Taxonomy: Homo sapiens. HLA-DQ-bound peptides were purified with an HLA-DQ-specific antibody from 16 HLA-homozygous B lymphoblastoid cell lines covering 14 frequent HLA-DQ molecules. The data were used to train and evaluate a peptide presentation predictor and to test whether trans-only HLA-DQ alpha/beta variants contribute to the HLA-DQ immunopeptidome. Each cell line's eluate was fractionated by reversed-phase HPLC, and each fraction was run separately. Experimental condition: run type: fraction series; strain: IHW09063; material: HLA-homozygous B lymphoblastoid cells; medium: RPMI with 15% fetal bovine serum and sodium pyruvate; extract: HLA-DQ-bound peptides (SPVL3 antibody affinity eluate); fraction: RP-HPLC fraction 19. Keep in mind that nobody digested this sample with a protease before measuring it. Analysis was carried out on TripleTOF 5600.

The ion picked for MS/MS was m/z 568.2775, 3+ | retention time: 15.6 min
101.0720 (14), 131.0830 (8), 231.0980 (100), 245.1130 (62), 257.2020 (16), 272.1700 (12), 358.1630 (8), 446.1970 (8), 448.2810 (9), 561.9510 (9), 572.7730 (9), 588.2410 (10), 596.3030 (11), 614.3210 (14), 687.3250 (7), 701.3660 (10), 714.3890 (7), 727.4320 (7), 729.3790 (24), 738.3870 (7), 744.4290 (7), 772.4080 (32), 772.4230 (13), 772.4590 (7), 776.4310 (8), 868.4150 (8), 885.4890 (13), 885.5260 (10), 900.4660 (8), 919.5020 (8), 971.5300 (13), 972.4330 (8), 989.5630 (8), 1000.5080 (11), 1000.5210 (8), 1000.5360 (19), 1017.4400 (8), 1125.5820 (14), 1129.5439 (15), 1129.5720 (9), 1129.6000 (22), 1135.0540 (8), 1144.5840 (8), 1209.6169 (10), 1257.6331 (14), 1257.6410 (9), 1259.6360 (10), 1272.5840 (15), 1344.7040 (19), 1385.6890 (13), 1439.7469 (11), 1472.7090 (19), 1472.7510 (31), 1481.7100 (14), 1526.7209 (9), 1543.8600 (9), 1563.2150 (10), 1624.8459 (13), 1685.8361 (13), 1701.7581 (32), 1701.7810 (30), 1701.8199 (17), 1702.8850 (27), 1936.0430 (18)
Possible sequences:
  SAINRMVIDEQQSPD - confident, 99%
Monoisotopic mass: 1701.7992 Da; Error: +6.7 ppm; Backbone bonds with an ion: 8 of 14; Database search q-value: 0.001; Measured neutral mass: 1701.811 Da; Order taken from the database: S1-I3, N4-V7, P14-D15
Annotation:
101.0720 14 imm(Q)
131.0830 8 a2
231.0980 100 y2
245.1130 62 unassigned
257.2020 16 unassigned
272.1700 12 b3
358.1630 8 internal-IDE
446.1970 8 y4
448.2810 9 unassigned
561.9510 9 unassigned
572.7730 9 unassigned
588.2410 10 unassigned
596.3030 11 unassigned
614.3210 14 unassigned
687.3250 7 unassigned
701.3660 10 unassigned
714.3890 7 unassigned
727.4320 7 unassigned
729.3790 24 unassigned
738.3870 7 unassigned
744.4290 7 a7
772.4080 32 b7
772.4230 13 unassigned
772.4590 7 unassigned
776.4310 8 unassigned
868.4150 8 unassigned
885.4890 13 b8
885.5260 10 unassigned
900.4660 8 unassigned
919.5020 8 unassigned
971.5300 13 unassigned
972.4330 8 unassigned
989.5630 8 unassigned
1000.5080 11 unassigned
1000.5210 8 b9
1000.5360 19 unassigned
1017.4400 8 unassigned
1125.5820 14 unassigned
1129.5439 15 unassigned
1129.5720 9 b10
1129.6000 22 unassigned
1135.0540 8 unassigned
1144.5840 8 unassigned
1209.6169 10 unassigned
1257.6331 14 b11
1257.6410 9 unassigned
1259.6360 10 unassigned
1272.5840 15 unassigned
1344.7040 19 unassigned
1385.6890 13 b12
1439.7469 11 unassigned
1472.7090 19 b13
1472.7510 31 unassigned
1481.7100 14 unassigned
1526.7209 9 y13-H2O
1543.8600 9 unassigned
1563.2150 10 unassigned
1624.8459 13 unassigned
1685.8361 13 unassigned
1701.7581 32 unassigned
1701.7810 30 unassigned
1701.8199 17 unassigned
1702.8850 27 unassigned
1936.0430 18 unassigned